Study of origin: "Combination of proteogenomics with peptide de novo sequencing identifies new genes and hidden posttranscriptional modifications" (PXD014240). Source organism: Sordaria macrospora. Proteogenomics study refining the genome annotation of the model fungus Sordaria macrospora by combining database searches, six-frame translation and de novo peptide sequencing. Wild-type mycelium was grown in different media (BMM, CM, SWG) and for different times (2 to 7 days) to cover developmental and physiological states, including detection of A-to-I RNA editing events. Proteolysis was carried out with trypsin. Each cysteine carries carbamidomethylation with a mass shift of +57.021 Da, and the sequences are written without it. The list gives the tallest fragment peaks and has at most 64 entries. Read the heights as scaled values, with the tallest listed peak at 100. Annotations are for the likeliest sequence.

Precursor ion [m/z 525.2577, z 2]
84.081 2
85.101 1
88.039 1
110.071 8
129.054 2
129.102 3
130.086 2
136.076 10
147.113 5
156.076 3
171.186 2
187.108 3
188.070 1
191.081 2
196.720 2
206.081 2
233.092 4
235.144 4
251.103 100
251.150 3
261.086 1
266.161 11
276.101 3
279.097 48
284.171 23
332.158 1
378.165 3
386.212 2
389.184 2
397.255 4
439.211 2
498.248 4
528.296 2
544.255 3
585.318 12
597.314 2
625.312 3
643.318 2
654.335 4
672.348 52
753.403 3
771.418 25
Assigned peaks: imm K-NH3 at 84.081; a1 at 88.039; imm H at 110.071; y1-H2O at 129.102; y1-NH3 at 130.086; imm Y at 136.076; y1 at 147.113; internal VS at 187.108; a2 at 251.103; internal IH at 251.150; b2-H2O at 261.086; y2-H2O at 266.161; internal SGM at 276.101; b2 at 279.097; y2 at 284.171; b3 at 378.165; y7++ at 386.212; internal SGMI at 389.184; y3 at 397.255; internal GMIH at 439.211; y4 at 528.296; y5 at 585.318; y6-H2O at 654.335; y6 at 672.348; y7-H2O at 753.403; y7 at 771.418
Best hit: DYVSGMIHK
Probability: 0.99
Modified residues: none
Intensity explained: 90%
Bond coverage: 7 of 8
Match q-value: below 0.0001
Protein's organism: Sordaria macrospora
Observed mass: 1048.501 Da
Residues whose order the peaks leave open: D1-Y2